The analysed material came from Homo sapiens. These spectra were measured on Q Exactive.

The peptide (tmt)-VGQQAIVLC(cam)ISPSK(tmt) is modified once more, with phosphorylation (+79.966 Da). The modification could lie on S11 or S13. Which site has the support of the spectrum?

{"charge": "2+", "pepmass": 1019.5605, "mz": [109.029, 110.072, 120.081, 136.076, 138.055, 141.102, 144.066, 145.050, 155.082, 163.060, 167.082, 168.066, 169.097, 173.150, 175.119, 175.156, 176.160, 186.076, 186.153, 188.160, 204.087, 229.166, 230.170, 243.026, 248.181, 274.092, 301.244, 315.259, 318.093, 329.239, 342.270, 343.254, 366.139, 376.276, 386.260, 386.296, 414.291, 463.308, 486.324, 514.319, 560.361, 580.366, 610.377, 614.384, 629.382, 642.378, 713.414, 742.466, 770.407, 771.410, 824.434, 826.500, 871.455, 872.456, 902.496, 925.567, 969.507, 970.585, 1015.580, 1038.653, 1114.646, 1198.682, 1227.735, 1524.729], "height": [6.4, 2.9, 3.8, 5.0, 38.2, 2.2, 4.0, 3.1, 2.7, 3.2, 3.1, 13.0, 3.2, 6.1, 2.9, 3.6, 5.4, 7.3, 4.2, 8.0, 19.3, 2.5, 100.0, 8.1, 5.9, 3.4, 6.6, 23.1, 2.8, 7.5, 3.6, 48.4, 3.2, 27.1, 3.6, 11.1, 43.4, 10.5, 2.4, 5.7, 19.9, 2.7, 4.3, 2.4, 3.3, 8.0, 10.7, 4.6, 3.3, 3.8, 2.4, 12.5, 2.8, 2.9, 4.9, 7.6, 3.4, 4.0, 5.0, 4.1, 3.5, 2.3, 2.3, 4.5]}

Site: S11. Peptide: (tmt)-VGQQAIVLC(cam)IS(ph)PSK(tmt). The evidence from y2 at 463.308 and y3 at 560.361 fits S11 and not S13.

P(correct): 0.99
Fragment matches:
cleaved tag: 230.170
a1: 301.244
b1: 329.239
y1: 376.276
b2: 386.260
y2: 463.308
a3: 486.324
b3: 514.319
y3: 560.361
a4: 614.384
y4-H3PO4: 629.382
b4: 642.378
b5: 713.414
y5-H3PO4: 742.466
b6: 826.500
y6-H3PO4: 902.496
b7: 925.567
y7-H3PO4: 1015.580
b8: 1038.653
y8-H3PO4: 1114.646
b9: 1198.682
y9-H3PO4: 1227.735